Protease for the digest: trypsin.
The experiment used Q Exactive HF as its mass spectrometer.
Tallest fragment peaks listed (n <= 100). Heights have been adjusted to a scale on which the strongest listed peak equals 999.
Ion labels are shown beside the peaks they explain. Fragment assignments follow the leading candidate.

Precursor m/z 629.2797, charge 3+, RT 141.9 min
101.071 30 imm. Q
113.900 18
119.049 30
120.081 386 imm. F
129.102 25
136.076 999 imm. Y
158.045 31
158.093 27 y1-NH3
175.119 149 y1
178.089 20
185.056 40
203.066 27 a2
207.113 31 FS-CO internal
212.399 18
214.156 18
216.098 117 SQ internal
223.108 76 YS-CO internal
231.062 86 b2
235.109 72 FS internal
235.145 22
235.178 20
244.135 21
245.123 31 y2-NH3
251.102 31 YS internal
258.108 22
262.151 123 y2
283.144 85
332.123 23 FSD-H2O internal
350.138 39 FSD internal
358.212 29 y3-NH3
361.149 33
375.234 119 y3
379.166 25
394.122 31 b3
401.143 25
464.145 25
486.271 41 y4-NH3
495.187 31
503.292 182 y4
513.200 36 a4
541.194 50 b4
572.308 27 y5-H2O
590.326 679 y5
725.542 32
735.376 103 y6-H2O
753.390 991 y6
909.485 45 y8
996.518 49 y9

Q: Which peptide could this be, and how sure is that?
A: N(+0.98)DYFSDFSGVYSQISR
Estimated confidence: 0.98
Close rivals: none close

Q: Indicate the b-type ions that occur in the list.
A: b2, b3 and b4.

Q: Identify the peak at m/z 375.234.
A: What appears at m/z 375.234 is y3, namely the last 3 residues (ISR), charge 1+.

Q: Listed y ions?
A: y1, y2, y3, y4, y5, y6, y8 and y9.